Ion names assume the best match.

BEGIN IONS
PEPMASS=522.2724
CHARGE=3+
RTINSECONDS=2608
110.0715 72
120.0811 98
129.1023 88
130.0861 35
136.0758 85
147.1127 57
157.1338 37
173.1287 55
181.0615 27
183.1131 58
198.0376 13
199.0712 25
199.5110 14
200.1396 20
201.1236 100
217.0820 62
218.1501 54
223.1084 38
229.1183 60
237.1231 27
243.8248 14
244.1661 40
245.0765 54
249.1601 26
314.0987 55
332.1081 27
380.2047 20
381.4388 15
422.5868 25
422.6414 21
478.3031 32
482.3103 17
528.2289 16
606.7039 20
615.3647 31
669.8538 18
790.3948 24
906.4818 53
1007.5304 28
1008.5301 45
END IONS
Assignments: 110.0715 is imm(H) | 120.0811 is imm(F) | 129.1023 is y1-H2O+ | 130.0861 is y1-NH3+ | 136.0758 is imm(Y) | 147.1127 is y1+ | 199.0712 is ES-H2O internal | 200.1396 is y2-H2O+ | 201.1236 is a2+ | 217.0820 is ES internal | 218.1501 is y2+ | 229.1183 is b2+ | 245.0765 is DE internal | 314.0987 is DES-H2O internal | 332.1081 is DES internal | 478.3031 is y4+ | 615.3647 is y5+ | 906.4818 is y7+ | 1007.5304 is y8+
Sequence: LDESLTYQHFLAK [0.99]
PTMs: none | Formula: C72H109N17O22 | Share of listed intensity explained: 65% | Bond coverage: 7 of 12 | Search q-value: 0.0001 | Observed mass: 1563.795 Da | Residues the ladder does not order: L1-D2, E3-L5, Y7-Q8, F10-L11

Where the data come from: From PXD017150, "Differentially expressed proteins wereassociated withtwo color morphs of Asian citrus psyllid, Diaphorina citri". The sample originates from Diaphorina citri. Digestion of the proteins employed trypsin. For these measurements the instrument was Q Exactive.